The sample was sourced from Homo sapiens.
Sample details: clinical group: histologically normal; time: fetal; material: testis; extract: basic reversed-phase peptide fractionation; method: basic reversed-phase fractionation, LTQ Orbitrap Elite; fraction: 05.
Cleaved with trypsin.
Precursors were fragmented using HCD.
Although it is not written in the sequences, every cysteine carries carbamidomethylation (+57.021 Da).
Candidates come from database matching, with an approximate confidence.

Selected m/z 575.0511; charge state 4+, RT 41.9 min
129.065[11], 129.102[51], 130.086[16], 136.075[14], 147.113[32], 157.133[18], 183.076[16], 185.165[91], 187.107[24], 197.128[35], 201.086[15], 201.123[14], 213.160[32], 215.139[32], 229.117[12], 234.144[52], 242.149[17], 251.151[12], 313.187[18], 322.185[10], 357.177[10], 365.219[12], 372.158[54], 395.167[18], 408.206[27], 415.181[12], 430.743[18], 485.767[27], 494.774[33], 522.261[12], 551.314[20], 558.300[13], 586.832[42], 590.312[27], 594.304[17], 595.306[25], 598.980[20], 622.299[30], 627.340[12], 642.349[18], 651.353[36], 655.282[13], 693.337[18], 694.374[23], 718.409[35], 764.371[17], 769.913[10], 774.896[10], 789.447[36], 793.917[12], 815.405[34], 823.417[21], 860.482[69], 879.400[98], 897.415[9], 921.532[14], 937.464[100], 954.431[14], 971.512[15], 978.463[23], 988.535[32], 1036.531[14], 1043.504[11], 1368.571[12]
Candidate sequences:
* ELM(ox)LHAADVEALQAAKEQVSK [99%]
Formula: C98H165N27O34S
Calculated monoisotopic mass: 2296.1733 Da
Bond coverage: 13 of 20
Residues whose order the peaks leave open: E1-L4, H5-A6, A7-D8, E17-V19
Peak assignments:
mz,ion
879.400,b8-H2O
860.482,y8
372.158,b3-H2O
234.144,y2
129.102,y1-H2O
586.832,y11 2+
789.447,y7
651.353,y12 2+
718.409,y6
494.774,y9 2+
988.535,y9
147.113,y1
215.139,a2
622.299,b5-H2O
485.767,y9-H2O 2+
590.312,y5
187.107,internal VS
978.463,b9-H2O
598.980,y17 3+
551.314,y10 2+
642.349,y12-H2O 2+
313.187,internal ALQ
395.167,internal HAAD
430.743,y8 2+
693.337,b6-H2O
764.371,b7-H2O
242.149,internal LQ
130.086,y1-NH3
183.076,internal EA-H2O
201.086,internal EA
971.512,y9-NH3
201.123,internal VE-CO
229.117,internal VE
793.917,y15 2+
415.181,internal ADVE
251.151,internal LH
357.177,internal EQV
322.185,internal LHA
897.415,b8